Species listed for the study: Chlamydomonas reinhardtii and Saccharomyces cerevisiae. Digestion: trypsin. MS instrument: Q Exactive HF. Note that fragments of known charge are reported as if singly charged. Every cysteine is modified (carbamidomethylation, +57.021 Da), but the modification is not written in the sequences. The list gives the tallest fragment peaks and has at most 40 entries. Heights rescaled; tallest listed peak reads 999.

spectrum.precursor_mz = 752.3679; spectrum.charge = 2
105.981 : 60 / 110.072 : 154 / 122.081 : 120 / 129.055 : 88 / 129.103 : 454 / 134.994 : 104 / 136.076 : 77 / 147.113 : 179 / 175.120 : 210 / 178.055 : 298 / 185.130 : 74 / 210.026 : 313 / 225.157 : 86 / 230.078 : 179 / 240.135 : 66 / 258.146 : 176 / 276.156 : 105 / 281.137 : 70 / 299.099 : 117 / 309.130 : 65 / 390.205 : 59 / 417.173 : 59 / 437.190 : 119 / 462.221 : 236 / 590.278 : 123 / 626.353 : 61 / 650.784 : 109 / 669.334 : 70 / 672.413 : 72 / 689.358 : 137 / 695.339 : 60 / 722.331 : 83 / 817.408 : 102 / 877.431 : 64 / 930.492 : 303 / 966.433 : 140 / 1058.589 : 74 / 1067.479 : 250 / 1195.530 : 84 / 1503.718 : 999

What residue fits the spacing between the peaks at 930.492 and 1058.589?
Observed 128.097, residue mass 128.095, matched to lysine (K).

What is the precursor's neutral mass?
From (m/z − 1.00728) × 2 we get 1502.721 Da.

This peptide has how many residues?
A total of 13 residues.

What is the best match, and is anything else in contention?
DNSEKLQVQGEEK (0.99)

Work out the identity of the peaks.
129.103 (y1-H2O) | 147.113 (y1) | 230.078 (b2) | 258.146 (y2-H2O) | 276.156 (y2) | 299.099 (b3-H2O) | 462.221 (y4) | 590.278 (y5) | 817.408 (y7) | 930.492 (y8) | 1058.589 (y9)